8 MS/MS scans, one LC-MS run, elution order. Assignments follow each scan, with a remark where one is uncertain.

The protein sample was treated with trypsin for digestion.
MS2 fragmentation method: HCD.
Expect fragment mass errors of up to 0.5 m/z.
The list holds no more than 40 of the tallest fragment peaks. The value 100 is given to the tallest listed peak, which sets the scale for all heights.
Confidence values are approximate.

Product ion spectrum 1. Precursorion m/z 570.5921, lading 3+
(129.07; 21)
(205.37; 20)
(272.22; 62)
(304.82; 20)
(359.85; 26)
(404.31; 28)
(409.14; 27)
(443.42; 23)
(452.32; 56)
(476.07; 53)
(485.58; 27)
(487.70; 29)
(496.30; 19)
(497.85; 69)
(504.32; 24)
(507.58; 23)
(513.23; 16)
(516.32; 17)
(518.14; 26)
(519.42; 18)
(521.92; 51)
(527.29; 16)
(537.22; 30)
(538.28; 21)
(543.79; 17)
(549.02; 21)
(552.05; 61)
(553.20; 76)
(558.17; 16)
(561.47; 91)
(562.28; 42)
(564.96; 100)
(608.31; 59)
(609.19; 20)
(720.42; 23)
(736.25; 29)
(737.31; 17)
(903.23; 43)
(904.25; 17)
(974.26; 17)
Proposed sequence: (cam)-ARGSEDDDAQAQHPR - 60% / ARGSE(cam)DDDAQAQHPR - 10%
Too few site-determining ions to place the modification firmly.
Fragment annotation for the leading candidate:
(129.07; 21) "b1"
(205.37; 20) "y3^2+"
(272.22; 62) "y2"
(304.82; 20) "y5^2+"
(359.85; 26) "?"
(404.31; 28) "y7^2+"
(409.14; 27) "y3"
(443.42; 23) "?"
(452.32; 56) "b8^2+"
(476.07; 53) "y13^3+"
(485.58; 27) "?"
(487.70; 29) "b9^2+"
(496.30; 19) "?"
(497.85; 69) "?"
(504.32; 24) "?"
(507.58; 23) "?"
(513.23; 16) "?"
(516.32; 17) "?"
(518.14; 26) "?"
(519.42; 18) "y9^2+"
(521.92; 51) "?"
(527.29; 16) "?"
(537.22; 30) "y4"
(538.28; 21) "?"
(543.79; 17) "?"
(549.02; 21) "?"
(552.05; 61) "b10^2+"
(553.20; 76) "?"
(558.17; 16) "b5"
(561.47; 91) "?"
(562.28; 42) "?"
(564.96; 100) "prec-H2O^3+"
(608.31; 59) "y5"
(609.19; 20) "y5 isotope"
(720.42; 23) "?"
(736.25; 29) "y6"
(737.31; 17) "y6 isotope"
(903.23; 43) "b8"
(904.25; 17) "b8 isotope"
(974.26; 17) "b9"

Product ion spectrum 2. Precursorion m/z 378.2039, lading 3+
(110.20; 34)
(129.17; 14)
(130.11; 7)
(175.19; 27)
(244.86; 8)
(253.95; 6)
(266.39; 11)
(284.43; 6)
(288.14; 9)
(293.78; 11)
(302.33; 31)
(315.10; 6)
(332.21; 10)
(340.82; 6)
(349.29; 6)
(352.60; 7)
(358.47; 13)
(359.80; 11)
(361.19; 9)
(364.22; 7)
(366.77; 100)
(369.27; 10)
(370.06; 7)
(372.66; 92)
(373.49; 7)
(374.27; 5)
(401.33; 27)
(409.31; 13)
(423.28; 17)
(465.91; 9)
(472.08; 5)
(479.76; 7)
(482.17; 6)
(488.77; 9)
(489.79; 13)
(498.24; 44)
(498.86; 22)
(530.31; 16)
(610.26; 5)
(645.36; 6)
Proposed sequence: HH(cam)RDELLR - 60% / (cam)-HHRDELLR - 10%
Too few site-determining ions to place the modification firmly.
Fragment annotation for the leading candidate:
(110.20; 34) "Imm-H"
(129.17; 14) "?"
(130.11; 7) "?"
(175.19; 27) "y1"
(244.86; 8) "?"
(253.95; 6) "?"
(266.39; 11) "?"
(284.43; 6) "?"
(288.14; 9) "y2"
(293.78; 11) "?"
(302.33; 31) "b4^2+"
(315.10; 6) "?"
(332.21; 10) "b2"
(340.82; 6) "?"
(349.29; 6) "?"
(352.60; 7) "?"
(358.47; 13) "?"
(359.80; 11) "?"
(361.19; 9) "?"
(364.22; 7) "?"
(366.77; 100) "b5^2+"
(369.27; 10) "?"
(370.06; 7) "?"
(372.66; 92) "?"
(373.49; 7) "?"
(374.27; 5) "?"
(401.33; 27) "y3"
(409.31; 13) "?"
(423.28; 17) "b6^2+"
(465.91; 9) "?"
(472.08; 5) "?"
(479.76; 7) "b7^2+"
(482.17; 6) "?"
(488.77; 9) "?"
(489.79; 13) "?"
(498.24; 44) "y7^2+"
(498.86; 22) "?"
(530.31; 16) "y4"
(610.26; 5) "?"
(645.36; 6) "y5"

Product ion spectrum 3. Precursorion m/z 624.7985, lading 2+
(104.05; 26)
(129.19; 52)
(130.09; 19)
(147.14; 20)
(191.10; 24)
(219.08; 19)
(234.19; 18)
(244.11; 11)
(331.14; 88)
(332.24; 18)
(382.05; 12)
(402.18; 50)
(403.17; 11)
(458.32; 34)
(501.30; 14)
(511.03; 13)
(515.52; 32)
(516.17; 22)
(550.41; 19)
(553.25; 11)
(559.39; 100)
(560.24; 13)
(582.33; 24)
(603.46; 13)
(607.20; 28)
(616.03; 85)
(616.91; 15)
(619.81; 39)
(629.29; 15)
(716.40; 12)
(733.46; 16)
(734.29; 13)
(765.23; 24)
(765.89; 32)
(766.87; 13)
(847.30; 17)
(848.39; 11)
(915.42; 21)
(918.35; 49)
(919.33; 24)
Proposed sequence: MSN(deam)GNDKVAPSK - 98%
Calculated monoisotopic mass: 1247.5816 Da; Stretches of unproven order: G4-D6
Fragment annotation:
(104.05; 26) "?"
(129.19; 52) "?"
(130.09; 19) "?"
(147.14; 20) "y1"
(191.10; 24) "a2"
(219.08; 19) "b2"
(234.19; 18) "y2"
(244.11; 11) "?"
(331.14; 88) "y3"
(332.24; 18) "?"
(382.05; 12) "?"
(402.18; 50) "y4"
(403.17; 11) "y4 isotope"
(458.32; 34) "y9^2+"
(501.30; 14) "y5"
(511.03; 13) "?"
(515.52; 32) "y10^2+"
(516.17; 22) "?"
(550.41; 19) "y11-H2O^2+"
(553.25; 11) "?"
(559.39; 100) "y11^2+"
(560.24; 13) "?"
(582.33; 24) "?"
(603.46; 13) "?"
(607.20; 28) "?"
(616.03; 85) "prec-H2O^2+"
(616.91; 15) "?"
(619.81; 39) "?"
(629.29; 15) "y6"
(716.40; 12) "?"
(733.46; 16) "?"
(734.29; 13) "?"
(765.23; 24) "?"
(765.89; 32) "?"
(766.87; 13) "?"
(847.30; 17) "b8"
(848.39; 11) "b8 isotope"
(915.42; 21) "y9"
(918.35; 49) "b9"
(919.33; 24) "b9 isotope"

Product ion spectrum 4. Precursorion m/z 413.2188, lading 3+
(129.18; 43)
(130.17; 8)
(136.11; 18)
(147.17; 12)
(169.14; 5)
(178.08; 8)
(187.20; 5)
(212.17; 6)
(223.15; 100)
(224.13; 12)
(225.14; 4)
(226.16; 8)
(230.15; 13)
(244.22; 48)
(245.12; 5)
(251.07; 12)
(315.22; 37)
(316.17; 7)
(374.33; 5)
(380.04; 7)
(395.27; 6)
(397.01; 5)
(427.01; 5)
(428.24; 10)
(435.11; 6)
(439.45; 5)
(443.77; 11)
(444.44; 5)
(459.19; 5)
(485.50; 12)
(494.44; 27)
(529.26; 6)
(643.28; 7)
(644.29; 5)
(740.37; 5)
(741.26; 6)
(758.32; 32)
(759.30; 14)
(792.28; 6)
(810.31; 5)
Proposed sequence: SYTKNN(deam)TIAPK - 60% / SYTKN(deam)NTIAPK - 40%
Too few site-determining ions to place the modification firmly.
Fragment annotation for the leading candidate:
(129.18; 43) "y1-H2O"
(130.17; 8) "?"
(136.11; 18) "Imm-Y"
(147.17; 12) "y1"
(169.14; 5) "?"
(178.08; 8) "?"
(187.20; 5) "?"
(212.17; 6) "?"
(223.15; 100) "a2"
(224.13; 12) "?"
(225.14; 4) "?"
(226.16; 8) "y2-H2O"
(230.15; 13) "?"
(244.22; 48) "y2"
(245.12; 5) "?"
(251.07; 12) "b2"
(315.22; 37) "y3"
(316.17; 7) "?"
(374.33; 5) "?"
(380.04; 7) "?"
(395.27; 6) "?"
(397.01; 5) "?"
(427.01; 5) "?"
(428.24; 10) "y4"
(435.11; 6) "?"
(439.45; 5) "?"
(443.77; 11) "y8^2+"
(444.44; 5) "?"
(459.19; 5) "?"
(485.50; 12) "?"
(494.44; 27) "y9^2+"
(529.26; 6) "y5"
(643.28; 7) "?"
(644.29; 5) "?"
(740.37; 5) "y7-H2O"
(741.26; 6) "?"
(758.32; 32) "y7"
(759.30; 14) "y7 isotope"
(792.28; 6) "b7-H2O"
(810.31; 5) "b7"

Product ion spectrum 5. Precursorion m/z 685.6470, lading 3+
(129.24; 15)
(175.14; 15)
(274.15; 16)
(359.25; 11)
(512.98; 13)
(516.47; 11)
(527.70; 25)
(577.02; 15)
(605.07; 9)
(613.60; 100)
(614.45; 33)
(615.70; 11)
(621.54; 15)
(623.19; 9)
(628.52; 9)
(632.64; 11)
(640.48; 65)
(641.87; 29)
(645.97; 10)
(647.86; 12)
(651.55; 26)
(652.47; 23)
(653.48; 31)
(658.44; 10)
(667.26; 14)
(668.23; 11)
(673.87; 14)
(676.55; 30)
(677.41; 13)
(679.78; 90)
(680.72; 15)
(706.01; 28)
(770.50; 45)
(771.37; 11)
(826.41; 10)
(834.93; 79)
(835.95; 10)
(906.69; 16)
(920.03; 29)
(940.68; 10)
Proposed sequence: TDGLQ(deam)EKEEGREAYASDR - 98%
Calculated monoisotopic mass: 2053.9189 Da; Stretches of unproven order: T1-D2, G10-R11, E12-D17
Fragment annotation:
(129.24; 15) "?"
(175.14; 15) "y1"
(274.15; 16) "b3"
(359.25; 11) "y3-H2O or a4"
(512.98; 13) "y9^2+"
(516.47; 11) "b9^2+"
(527.70; 25) "?"
(577.02; 15) "?"
(605.07; 9) "?"
(613.60; 100) "y16^3+ or b11-H2O^2+"
(614.45; 33) "?"
(615.70; 11) "?"
(621.54; 15) "?"
(623.19; 9) "b11^2+"
(628.52; 9) "?"
(632.64; 11) "?"
(640.48; 65) "?"
(641.87; 29) "y11^2+"
(645.97; 10) "?"
(647.86; 12) "?"
(651.55; 26) "?"
(652.47; 23) "?"
(653.48; 31) "?"
(658.44; 10) "?"
(667.26; 14) "?"
(668.23; 11) "?"
(673.87; 14) "?"
(676.55; 30) "?"
(677.41; 13) "?"
(679.78; 90) "prec-H2O^3+"
(680.72; 15) "?"
(706.01; 28) "y12^2+"
(770.50; 45) "y13^2+"
(771.37; 11) "?"
(826.41; 10) "?"
(834.93; 79) "y14^2+"
(835.95; 10) "?"
(906.69; 16) "?"
(920.03; 29) "y16^2+"
(940.68; 10) "?"

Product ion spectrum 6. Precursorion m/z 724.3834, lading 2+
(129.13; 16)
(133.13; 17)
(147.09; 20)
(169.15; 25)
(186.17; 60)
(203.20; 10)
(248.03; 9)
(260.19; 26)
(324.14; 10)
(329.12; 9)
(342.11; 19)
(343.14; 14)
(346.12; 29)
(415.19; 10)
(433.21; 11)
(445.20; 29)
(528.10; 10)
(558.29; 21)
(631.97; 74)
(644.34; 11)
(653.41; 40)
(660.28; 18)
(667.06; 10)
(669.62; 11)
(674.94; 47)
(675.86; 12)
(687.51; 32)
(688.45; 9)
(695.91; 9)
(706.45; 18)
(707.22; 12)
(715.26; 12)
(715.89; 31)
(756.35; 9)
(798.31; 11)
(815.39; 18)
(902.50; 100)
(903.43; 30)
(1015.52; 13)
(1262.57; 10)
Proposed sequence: GQC(cam)SISQELK(cam)LK - 90%
Calculated monoisotopic mass: 1446.7501 Da; Stretches of unproven order: none
Fragment annotation:
(129.13; 16) "y1-H2O"
(133.13; 17) "?"
(147.09; 20) "y1"
(169.15; 25) "b2-NH3"
(186.17; 60) "b2"
(203.20; 10) "?"
(248.03; 9) "?"
(260.19; 26) "y2"
(324.14; 10) "?"
(329.12; 9) "b3-NH3"
(342.11; 19) "?"
(343.14; 14) "?"
(346.12; 29) "b3"
(415.19; 10) "b4-H2O"
(433.21; 11) "b4"
(445.20; 29) "y3"
(528.10; 10) "b5-H2O"
(558.29; 21) "y4"
(631.97; 74) "y10^2+"
(644.34; 11) "?"
(653.41; 40) "?"
(660.28; 18) "?"
(667.06; 10) "?"
(669.62; 11) "?"
(674.94; 47) "?"
(675.86; 12) "?"
(687.51; 32) "y5"
(688.45; 9) "y5 isotope"
(695.91; 9) "y11^2+"
(706.45; 18) "?"
(707.22; 12) "?"
(715.26; 12) "prec-H2O^2+"
(715.89; 31) "?"
(756.35; 9) "?"
(798.31; 11) "?"
(815.39; 18) "y6"
(902.50; 100) "y7"
(903.43; 30) "y7 isotope"
(1015.52; 13) "y8"
(1262.57; 10) "y10"

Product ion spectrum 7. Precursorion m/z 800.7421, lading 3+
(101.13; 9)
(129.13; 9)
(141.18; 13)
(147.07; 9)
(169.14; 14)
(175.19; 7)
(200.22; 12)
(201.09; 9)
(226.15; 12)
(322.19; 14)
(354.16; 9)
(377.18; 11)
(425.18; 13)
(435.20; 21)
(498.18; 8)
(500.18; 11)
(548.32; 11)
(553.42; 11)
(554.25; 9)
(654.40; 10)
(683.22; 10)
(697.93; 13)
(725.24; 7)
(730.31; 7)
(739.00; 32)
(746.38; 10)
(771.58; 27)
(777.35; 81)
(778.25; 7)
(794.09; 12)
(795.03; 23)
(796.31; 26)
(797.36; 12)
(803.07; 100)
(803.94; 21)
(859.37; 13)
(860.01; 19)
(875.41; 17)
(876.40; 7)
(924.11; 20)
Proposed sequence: APQQEELPLSSDMVEK(cam)QTGKK - 35% / APQQEELPLSSDMVEKQTGK(cam)K - 35%
Too few site-determining ions to place the modification firmly.
Fragment annotation for the leading candidate:
(101.13; 9) "?"
(129.13; 9) "?"
(141.18; 13) "a2"
(147.07; 9) "y1"
(169.14; 14) "b2"
(175.19; 7) "?"
(200.22; 12) "?"
(201.09; 9) "?"
(226.15; 12) "?"
(322.19; 14) "?"
(354.16; 9) "?"
(377.18; 11) "?"
(425.18; 13) "b4"
(435.20; 21) "?"
(498.18; 8) "?"
(500.18; 11) "?"
(548.32; 11) "?"
(553.42; 11) "y9^2+"
(554.25; 9) "?"
(654.40; 10) "y11^2+"
(683.22; 10) "b6"
(697.93; 13) "y12^2+"
(725.24; 7) "?"
(730.31; 7) "?"
(739.00; 32) "?"
(746.38; 10) "y6"
(771.58; 27) "?"
(777.35; 81) "y20^3+"
(778.25; 7) "?"
(794.09; 12) "?"
(795.03; 23) "prec-H2O^3+"
(796.31; 26) "b7"
(797.36; 12) "b7 isotope"
(803.07; 100) "y14^2+"
(803.94; 21) "?"
(859.37; 13) "y15^2+"
(860.01; 19) "?"
(875.41; 17) "y7"
(876.40; 7) "?"
(924.11; 20) "y16^2+"

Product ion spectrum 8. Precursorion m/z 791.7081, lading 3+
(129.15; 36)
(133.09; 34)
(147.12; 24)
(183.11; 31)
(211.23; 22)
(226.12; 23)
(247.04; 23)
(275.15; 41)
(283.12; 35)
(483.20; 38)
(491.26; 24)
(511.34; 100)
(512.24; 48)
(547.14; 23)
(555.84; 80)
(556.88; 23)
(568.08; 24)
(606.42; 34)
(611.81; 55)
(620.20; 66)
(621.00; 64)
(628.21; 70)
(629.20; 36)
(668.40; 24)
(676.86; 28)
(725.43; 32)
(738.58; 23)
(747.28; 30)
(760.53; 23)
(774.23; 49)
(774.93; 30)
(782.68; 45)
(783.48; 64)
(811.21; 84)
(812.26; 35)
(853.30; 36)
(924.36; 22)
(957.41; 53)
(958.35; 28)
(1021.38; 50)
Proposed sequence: GGC(cam)PK(cam)APQQEELPLSSDM(ox)VEK - 65%
Fragment annotation:
(129.15; 36) "?"
(133.09; 34) "?"
(147.12; 24) "y1"
(183.11; 31) "?"
(211.23; 22) "?"
(226.12; 23) "?"
(247.04; 23) "a3"
(275.15; 41) "b3"
(283.12; 35) "?"
(483.20; 38) "?"
(491.26; 24) "b9^2+"
(511.34; 100) "y9^2+"
(512.24; 48) "?"
(547.14; 23) "b10-NH3^2+ or b10-H2O^2+"
(555.84; 80) "b10^2+"
(556.88; 23) "?"
(568.08; 24) "y10^2+"
(606.42; 34) "?"
(611.81; 55) "?"
(620.20; 66) "b11^2+"
(621.00; 64) "?"
(628.21; 70) "b6"
(629.20; 36) "b6 isotope"
(668.40; 24) "?"
(676.86; 28) "b12^2+"
(725.43; 32) "b13^2+"
(738.58; 23) "?"
(747.28; 30) "?"
(760.53; 23) "?"
(774.23; 49) "?"
(774.93; 30) "?"
(782.68; 45) "?"
(783.48; 64) "?"
(811.21; 84) "y7"
(812.26; 35) "y7 isotope"
(853.30; 36) "b8"
(924.36; 22) "y8"
(957.41; 53) "?"
(958.35; 28) "?"
(1021.38; 50) "y9"